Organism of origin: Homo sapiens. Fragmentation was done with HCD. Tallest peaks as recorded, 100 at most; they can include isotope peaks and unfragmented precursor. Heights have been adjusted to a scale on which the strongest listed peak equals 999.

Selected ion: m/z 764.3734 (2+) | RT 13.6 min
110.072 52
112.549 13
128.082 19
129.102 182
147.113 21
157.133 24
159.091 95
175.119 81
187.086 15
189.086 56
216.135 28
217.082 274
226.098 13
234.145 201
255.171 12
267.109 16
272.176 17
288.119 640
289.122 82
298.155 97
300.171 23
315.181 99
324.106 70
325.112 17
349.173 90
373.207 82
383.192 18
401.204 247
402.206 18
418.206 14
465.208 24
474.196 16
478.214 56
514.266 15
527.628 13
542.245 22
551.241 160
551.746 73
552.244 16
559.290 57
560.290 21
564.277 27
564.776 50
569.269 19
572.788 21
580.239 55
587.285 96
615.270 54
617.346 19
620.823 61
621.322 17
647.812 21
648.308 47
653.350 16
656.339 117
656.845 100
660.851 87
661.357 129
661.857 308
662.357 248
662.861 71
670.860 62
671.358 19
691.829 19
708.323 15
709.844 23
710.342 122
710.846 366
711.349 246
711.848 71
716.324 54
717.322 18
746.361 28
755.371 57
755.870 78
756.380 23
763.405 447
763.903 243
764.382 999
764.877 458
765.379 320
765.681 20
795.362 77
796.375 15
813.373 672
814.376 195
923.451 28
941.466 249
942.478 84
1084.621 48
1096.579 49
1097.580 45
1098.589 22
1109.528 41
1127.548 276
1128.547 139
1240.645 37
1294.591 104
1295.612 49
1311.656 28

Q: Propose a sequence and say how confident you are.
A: SEALWKPTHEDSK - very high

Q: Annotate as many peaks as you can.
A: 813.373 = y7, 288.119 = b3, 1127.548 = y9, 217.082 = b2, 941.466 = y8, 401.204 = b4, 234.145 = y2, 814.376 = y7 iso1, 129.102 = y1-H2O, 1128.547 = y9 iso1, 656.339 = y11^2+, 1294.591 = b11, 656.845 = y11^2+ iso1, 315.181 = int WK, 587.285 = b5, 159.091 = imm. W, 349.173 = y3, 289.122 = b3 iso1, 373.207 = a4, 755.870 = p-NH3^2+, 795.362 = y7-H2O, 620.823 = y10^2+, 559.290 = a5, 755.371 = p-H2O^2+, 478.214 = y4, 189.086 = a2, 580.239 = int PTHED, 716.324 = y6, 615.270 = y5, 110.072 = imm. H, 1109.528 = y9-H2O, 1240.645 = y10, 923.451 = y8-H2O, 1311.656 = y11, 216.135 = y2-H2O, 564.277 = y9^2+, 465.208 = int PTHE, 300.171 = int LW, 647.812 = b11^2+, 147.113 = y1, 560.290 = a5 iso1, 569.269 = b5-H2O, 402.206 = b4 iso1, 383.192 = b4-H2O, 717.322 = y6 iso1, 621.322 = y10^2+ iso1, 272.176 = int LW-CO, 267.109 = int HE

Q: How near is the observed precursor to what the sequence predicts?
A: Theoretical m/z 764.3755; mass error -2.8 ppm.